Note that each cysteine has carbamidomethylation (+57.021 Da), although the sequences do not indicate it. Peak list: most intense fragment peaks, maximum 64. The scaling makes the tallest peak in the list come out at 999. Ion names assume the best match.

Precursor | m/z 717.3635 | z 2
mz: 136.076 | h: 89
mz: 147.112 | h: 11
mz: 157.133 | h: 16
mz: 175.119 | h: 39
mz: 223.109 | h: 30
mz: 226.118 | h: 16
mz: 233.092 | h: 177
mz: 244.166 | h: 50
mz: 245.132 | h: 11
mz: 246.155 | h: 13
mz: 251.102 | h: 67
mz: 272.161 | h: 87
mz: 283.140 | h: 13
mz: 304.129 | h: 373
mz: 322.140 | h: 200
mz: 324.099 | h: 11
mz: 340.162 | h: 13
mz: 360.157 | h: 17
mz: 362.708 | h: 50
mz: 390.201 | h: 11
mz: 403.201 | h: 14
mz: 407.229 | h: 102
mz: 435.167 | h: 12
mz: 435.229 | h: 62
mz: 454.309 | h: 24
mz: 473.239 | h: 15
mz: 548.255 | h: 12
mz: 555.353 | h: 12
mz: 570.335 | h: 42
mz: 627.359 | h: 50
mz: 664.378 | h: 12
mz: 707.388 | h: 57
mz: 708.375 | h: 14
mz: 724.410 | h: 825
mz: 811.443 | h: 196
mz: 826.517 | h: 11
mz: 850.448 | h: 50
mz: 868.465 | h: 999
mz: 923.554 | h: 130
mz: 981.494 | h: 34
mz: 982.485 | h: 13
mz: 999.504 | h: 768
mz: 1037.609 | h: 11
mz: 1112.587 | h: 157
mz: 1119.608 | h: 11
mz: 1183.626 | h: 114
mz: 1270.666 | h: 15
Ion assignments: y1 +R at 175.12, y2 +A at 246.16, y6 at 570.34, y7 +G at 627.36, y8 +P at 724.41, y8^2+ at 362.71, y9 +S at 811.44, y10 +G at 868.47, y11 +M at 999.50, y12 +L at 1112.59, y13 +A at 1183.63, y14 +S at 1270.67, b2 +YS at 251.10, b3 +A at 322.14, y8-NH3 at 707.39, y10-H2O at 850.45, y11-H2O at 981.49, y11-NH3 at 982.49, b2-H2O at 233.09, b3-H2O at 304.13, b5-H2O at 548.26, a2 at 223.11, int(LM) at 245.13, int(SAL) at 272.16, int(SALM) at 403.20, immonium Y at 136.08
Top candidate: YSALMGSPGPGGLAR
Estimated confidence: 0.99
Modified residues: none
Calculated monoisotopic mass: 1432.7133 Da
Explained intensity: 89%
Bond coverage: 11 of 14
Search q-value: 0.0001
Protein match: Protein hairless (LOC113505028, A0A7E5WRU8)

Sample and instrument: Species in the dataset: Spodoptera frugiperda and Trichoplusia ni. Experimental condition: strain: High Five; material: cells; extract: tryptic peptides, high pH reversed-phase prefractionated; method: MaxQuant Andromeda peak list, HCD FTMS. Digestion was done with trypsin. Fragment peaks have been charge-reduced to 1+ wherever their charge could be determined.